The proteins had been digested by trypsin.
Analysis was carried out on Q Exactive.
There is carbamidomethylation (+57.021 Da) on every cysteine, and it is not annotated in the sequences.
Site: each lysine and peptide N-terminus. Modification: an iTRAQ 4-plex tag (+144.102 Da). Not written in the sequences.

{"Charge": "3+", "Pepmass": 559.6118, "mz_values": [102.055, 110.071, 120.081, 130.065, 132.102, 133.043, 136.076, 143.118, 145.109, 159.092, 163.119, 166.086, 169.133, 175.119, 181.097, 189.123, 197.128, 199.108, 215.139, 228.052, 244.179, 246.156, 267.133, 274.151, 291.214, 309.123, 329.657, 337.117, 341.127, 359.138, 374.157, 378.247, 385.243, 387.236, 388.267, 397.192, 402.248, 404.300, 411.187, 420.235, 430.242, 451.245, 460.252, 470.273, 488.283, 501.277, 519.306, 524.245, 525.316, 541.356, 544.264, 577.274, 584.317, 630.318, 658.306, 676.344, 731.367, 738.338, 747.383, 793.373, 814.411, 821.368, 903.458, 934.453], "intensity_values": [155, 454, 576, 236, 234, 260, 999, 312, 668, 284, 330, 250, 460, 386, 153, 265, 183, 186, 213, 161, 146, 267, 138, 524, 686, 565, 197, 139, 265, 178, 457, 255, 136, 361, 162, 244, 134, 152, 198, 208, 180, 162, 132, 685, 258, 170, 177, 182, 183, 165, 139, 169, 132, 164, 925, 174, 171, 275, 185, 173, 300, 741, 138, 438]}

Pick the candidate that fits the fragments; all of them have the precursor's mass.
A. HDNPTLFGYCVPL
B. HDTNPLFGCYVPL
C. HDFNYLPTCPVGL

Pick C, HDFNYLPTCPVGL. The b and y ions that match come to 2 for A, 2 for B and 10 for C.

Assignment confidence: 99%
Peak identities:
136.076  immonium Y
658.306  b4+
821.368  b5+
145.109  cleaved tag
120.081  immonium F
110.071  immonium H
934.453  b6+
341.127  int. PTC-H2O
189.123  y2+
133.043  immonium C(cam)
397.192  b2+
132.102  y1+
411.187  b5++
329.657  b4++
359.138  int. PTC
793.373  a5+
544.264  b3+
385.243  y4+